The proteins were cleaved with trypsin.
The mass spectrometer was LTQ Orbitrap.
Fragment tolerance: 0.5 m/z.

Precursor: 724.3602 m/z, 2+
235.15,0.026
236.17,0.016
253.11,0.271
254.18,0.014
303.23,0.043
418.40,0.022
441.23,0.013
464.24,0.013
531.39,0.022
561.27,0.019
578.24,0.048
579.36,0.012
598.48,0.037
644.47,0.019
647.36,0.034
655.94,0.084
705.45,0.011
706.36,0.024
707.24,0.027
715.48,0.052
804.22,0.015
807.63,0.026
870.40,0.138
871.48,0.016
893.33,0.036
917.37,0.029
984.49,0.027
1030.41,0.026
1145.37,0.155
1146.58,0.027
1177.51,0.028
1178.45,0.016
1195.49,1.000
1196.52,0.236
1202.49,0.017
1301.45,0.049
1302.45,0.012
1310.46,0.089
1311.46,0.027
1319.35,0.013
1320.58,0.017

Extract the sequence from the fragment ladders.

The neutral mass calculated from the precursor m/z 724.3602 and charge 2+ is 1446.706 Da.

y series read C-terminus first; origin at water plus a proton (19.018):
y? 303.23: +284.21 = a mass that would fit F + H, or H + M(+15.99), or K/Q + R
y? 418.40: +115.17 = D
y? 531.39: +112.99 = L/I
y? 870.40: +339.01 = a gap, left open
y? 984.49: +114.09 = N
y? 1195.49: +211.00 = a mass that would fit N + P
y? 1310.46: +114.97 = D
Going from the last y ion to the whole peptide (MH+): 137.25 = H

b ladder (N-terminus first), start = proton (1.007):
b2 253.11: +252.10 = a mass that would fit D + H
b? 578.24: +325.13 = a gap, left open
b? 804.22: +225.98 = a mass that would fit E + P, or L/I + L/I
b? 917.37: +113.15 = L/I
b? 1030.41: +113.04 = L/I
b? 1145.37: +114.96 = D
b? 1202.49: +57.12 = G
b? 1301.45: +98.96 = V
The gap from the last b ion to the whole peptide (MH+, less water) is 128.25, which corresponds to K/Q

Sequence with mass gaps: HD{211.00}N{225.98}LLDGV(K/Q). L stands for leucine or isoleucine, which have the same mass.

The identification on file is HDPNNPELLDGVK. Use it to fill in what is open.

The gap of 211.00 is PN, calculated 211.096.
The gap of 225.98 is PE, calculated 226.095.
Its calculated mass is 1446.710 Da, and the precursor gives 1446.706.

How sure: almost certain
Ions assigned:
b2-H2O 235.15
b2 253.11
y3 303.23
y4 418.40
y5 531.39
b5 578.24
b5 iso1 579.36
y11^2 598.48
y12^2 655.94
parent-H2O^2 715.48
b7 804.22
y8 870.40
y8 iso1 871.48
b8 917.37
y9 984.49
b9 1030.41
b10 1145.37
y11-H2O 1177.51
y11 1195.49
y11 iso1 1196.52
b11 1202.49
b12 1301.45
b12 iso1 1302.45
y12 1310.46
y12 iso1 1311.46